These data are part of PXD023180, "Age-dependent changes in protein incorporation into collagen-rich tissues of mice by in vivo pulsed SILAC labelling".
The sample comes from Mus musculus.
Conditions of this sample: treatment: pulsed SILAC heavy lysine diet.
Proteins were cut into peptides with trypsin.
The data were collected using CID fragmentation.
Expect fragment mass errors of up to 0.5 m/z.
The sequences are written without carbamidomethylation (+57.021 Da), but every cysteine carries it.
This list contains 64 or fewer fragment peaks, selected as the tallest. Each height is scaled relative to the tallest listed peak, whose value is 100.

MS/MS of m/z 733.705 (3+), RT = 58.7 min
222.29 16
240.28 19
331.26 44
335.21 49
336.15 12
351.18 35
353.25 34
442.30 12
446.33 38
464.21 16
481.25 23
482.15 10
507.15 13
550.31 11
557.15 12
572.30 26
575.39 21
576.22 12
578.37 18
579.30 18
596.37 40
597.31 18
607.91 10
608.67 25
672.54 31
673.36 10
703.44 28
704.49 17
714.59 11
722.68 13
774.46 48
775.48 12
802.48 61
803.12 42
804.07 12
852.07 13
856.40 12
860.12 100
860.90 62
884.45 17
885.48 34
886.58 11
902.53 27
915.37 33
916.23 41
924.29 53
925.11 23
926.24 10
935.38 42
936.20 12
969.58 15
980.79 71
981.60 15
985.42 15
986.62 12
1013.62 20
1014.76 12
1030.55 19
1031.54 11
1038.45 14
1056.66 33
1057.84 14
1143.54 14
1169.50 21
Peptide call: (-17.03)-QKLQDMEEALQQAKEDLAK (confidence 99%)
Modified residues: cyclisation to pyroglutamate on the N-terminus
Elemental formula: C93H155N25O34S
Calculated monoisotopic mass: 2198.0889 Da
Explained intensity: 63%
Bonds covered: 14 of 18
Protein: Keratin, type II cytoskeletal 1b (Krt77, Q6IFZ6)
Species: Mus musculus
Observed mass: 2198.093 Da
Stretches of unproven order: Q1-K2, M6-E7, L17-K19
Assignments: b2+ = 240.28 | y3+ = 331.26 | b3-H2O+ = 335.21 | b3+ = 353.25 | y4+ = 446.33 | b4+ = 481.25 | b4+ 13C = 482.15 | y10++ = 572.30 | y5+ = 575.39 | b5-H2O+ = 578.37 | b5-NH3+ = 579.30 | b5+ = 596.37 | b5+ 13C = 597.31 | y11++ = 607.91 | y12++ = 672.54 | y6+ = 703.44 | y7+ = 774.46 | y7+ 13C = 775.48 | y14++ = 802.48 | b7+ = 856.40 | y15++ = 860.12 | y8-NH3+ = 885.48 | y8-NH3+ 13C = 886.58 | y8+ = 902.53 | y16++ = 924.29 | b16++ = 935.38 | y17++ = 980.79 | b8+ = 985.42 | b8+ 13C = 986.62 | y9+ = 1030.55 | y9+ 13C = 1031.54 | b9-H2O+ = 1038.45 | y10+ = 1143.54 | b10+ = 1169.50